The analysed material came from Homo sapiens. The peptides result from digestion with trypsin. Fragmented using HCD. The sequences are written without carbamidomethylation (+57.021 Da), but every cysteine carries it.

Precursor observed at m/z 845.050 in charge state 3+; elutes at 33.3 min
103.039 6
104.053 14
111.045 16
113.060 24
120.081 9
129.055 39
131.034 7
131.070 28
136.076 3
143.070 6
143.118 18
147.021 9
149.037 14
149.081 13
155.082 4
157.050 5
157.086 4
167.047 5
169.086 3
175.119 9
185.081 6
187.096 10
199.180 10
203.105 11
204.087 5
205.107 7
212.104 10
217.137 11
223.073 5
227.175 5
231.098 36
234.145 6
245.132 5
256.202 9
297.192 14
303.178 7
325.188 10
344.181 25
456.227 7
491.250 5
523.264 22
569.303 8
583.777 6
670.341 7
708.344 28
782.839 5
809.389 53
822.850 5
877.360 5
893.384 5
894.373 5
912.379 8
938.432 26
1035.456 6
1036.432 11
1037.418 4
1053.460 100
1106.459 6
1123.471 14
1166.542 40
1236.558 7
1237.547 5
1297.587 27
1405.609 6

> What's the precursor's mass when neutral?
Evaluating 3 × (m/z − 1.00728) gives 2532.128 Da.

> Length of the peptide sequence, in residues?
Residue count: 23.

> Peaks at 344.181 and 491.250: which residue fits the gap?
The gap comes to 147.069. The residue that fits is phenylalanine (F), residue mass 147.068.

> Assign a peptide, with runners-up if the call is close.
{"TELFSSSCPGGIMLN(+0.98)ETGQGYQR": "99%"}

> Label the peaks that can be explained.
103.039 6 ?
104.053 14 imm. M
111.045 16 ?
113.060 24 ?
120.081 9 imm. F
129.055 39 ?
131.034 7 ?
131.070 28 ?
136.076 3 imm. Y
143.070 6 ?
143.118 18 ?
147.021 9 ?
149.037 14 ?
149.081 13 ?
155.082 4 int. PG
157.050 5 ?
157.086 4 ?
167.047 5 ?
169.086 3 ?
175.119 9 y1
185.081 6 ?
187.096 10 ?
199.180 10 ?
203.105 11 a2
204.087 5 ?
205.107 7 ?
212.104 10 int. PGG
217.137 11 int. IM-CO
223.073 5 ?
227.175 5 ?
231.098 36 b2
234.145 6 ?
245.132 5 int. IM
256.202 9 ?
297.192 14 ?
303.178 7 y2
325.188 10 int. PGGI
344.181 25 b3
456.227 7 int. PGGIM
491.250 5 b4
523.264 22 y4
569.303 8 ?
583.777 6 y10++
670.341 7 ?
708.344 28 y6
782.839 5 ?
809.389 53 y7
822.850 5 ?
877.360 5 ?
893.384 5 ?
894.373 5 b8-H2O
912.379 8 b8
938.432 26 y8
1035.456 6 y9-H2O
1036.432 11 y9-NH3
1037.418 4 ?
1053.460 100 y9
1106.459 6 ?
1123.471 14 b11
1166.542 40 y10
1236.558 7 b12
1237.547 5 ?
1297.587 27 y11
1405.609 6 ?

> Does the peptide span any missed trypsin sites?
It has none.